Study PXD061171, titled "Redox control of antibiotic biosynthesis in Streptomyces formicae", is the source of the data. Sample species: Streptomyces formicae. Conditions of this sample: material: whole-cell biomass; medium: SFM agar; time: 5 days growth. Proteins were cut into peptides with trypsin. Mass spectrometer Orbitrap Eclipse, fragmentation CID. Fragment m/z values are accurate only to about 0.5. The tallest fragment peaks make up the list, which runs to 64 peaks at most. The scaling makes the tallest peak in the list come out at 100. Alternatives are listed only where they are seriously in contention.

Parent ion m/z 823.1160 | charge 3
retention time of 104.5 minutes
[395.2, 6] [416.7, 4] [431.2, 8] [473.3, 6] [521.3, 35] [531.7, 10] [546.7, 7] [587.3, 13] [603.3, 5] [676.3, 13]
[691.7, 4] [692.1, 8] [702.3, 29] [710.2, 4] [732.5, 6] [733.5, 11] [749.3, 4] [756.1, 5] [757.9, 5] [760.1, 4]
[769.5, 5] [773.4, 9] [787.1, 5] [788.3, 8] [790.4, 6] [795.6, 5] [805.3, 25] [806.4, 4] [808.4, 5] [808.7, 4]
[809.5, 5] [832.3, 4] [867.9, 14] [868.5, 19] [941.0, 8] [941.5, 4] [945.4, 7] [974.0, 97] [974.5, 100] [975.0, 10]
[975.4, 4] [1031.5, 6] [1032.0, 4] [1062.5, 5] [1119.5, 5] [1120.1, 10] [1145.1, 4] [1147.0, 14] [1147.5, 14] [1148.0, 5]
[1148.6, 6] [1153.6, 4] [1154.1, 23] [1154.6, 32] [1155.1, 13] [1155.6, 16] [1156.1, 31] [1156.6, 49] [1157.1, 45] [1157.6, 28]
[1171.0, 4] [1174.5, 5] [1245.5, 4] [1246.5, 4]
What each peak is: 521.3 (b2); 531.7 (y9(2+)); 587.3 (y5); 733.5 (b4); 832.3 (b5); 868.5 (y15(2+)); 941.0 (b14(2+)); 945.4 (b6); 974.5 (y17(2+)); 1031.5 (y18(2+)); 1062.5 (y9); 1147.5 (b18(2+))
Peptide call: [+304.2071]-TDPDVIFLAEAFTRPAMLR (0.90)
Chemical formula: C106[13C]7H180N26[15N]2O31S | Precursor error: -0.2 ppm | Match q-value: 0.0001 | Source protein: Alpha-1,4-glucan:maltose-1-phosphate maltosyltransferase (glgE, A0A291QGE6) | Location: 408-426 | Stretches of unproven order: P3-D4, F7-E10, A11-R14, P15-L18